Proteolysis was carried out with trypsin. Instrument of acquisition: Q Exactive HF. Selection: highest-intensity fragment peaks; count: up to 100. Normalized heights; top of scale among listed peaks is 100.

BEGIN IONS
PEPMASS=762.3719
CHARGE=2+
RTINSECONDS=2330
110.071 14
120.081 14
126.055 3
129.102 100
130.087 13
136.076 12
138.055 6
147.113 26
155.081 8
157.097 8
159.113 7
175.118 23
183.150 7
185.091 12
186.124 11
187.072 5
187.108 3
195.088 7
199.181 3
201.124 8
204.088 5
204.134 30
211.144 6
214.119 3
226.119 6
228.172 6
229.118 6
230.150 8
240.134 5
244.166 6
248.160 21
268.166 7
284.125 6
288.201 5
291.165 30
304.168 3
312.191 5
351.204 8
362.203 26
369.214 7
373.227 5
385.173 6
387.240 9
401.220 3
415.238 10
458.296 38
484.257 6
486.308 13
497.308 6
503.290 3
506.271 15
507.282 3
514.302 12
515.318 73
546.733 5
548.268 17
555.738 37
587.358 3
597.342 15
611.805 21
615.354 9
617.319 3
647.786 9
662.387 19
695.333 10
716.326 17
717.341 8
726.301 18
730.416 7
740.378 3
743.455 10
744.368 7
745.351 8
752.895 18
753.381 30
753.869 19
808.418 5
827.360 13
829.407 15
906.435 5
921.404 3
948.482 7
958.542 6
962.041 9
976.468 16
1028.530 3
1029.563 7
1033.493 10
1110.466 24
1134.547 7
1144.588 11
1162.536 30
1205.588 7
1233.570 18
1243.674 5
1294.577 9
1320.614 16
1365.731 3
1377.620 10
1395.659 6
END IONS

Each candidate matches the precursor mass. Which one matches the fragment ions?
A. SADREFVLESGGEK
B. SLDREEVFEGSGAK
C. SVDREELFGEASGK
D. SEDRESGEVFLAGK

C (SVDREELFGEASGK). How many b and y ions does each candidate match? 3 for A, 9 for B, 17 for C and 4 for D.

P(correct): 99%
Fragment annotation: 147.113 y1 | 204.134 y2 | 291.165 y3 | 362.203 y4 | 548.268 y6 | 695.333 y7 | 808.418 y8 | 611.805 y11++ | 187.108 b2 | 716.326 b6 | 829.407 b7 | 976.468 b8 | 1033.493 b9 | 1162.536 b10 | 1233.570 b11 | 1320.614 b12 | 1377.620 b13 | 129.102 y1-H2O | 130.087 y1-NH3 | 186.124 y2-H2O | 1205.588 y11-NH3 | 284.125 b3-H2O | 159.113 a2 | 948.482 a8 | 1134.547 a10 | 120.081 imm(F)